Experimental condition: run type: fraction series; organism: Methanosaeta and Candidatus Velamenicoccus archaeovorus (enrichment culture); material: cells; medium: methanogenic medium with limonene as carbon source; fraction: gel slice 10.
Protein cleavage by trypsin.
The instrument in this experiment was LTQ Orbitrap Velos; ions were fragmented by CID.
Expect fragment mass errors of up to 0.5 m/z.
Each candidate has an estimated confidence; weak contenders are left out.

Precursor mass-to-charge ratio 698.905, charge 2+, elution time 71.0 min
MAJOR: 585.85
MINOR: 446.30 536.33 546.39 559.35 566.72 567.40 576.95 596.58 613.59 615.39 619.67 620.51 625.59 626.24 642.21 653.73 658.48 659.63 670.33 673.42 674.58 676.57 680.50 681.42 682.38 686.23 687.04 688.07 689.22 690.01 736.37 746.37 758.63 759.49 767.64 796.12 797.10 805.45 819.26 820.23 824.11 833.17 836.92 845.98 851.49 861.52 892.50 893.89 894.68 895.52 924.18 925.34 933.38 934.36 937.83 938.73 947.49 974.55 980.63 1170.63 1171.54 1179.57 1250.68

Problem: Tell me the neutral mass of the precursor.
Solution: In daltons, 1395.795, from (m/z − 1.00728) × 2.

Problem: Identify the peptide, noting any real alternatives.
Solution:
* LLPVLDSLEQAAK, probability 0.99

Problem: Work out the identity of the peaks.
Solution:
536.33 → b5
546.39 → y5
585.85 → y11++
746.37 → y7
851.49 → b8
861.52 → y8
974.55 → y9
1170.63 → y11
1171.54 → y11 isotope
1250.68 → b12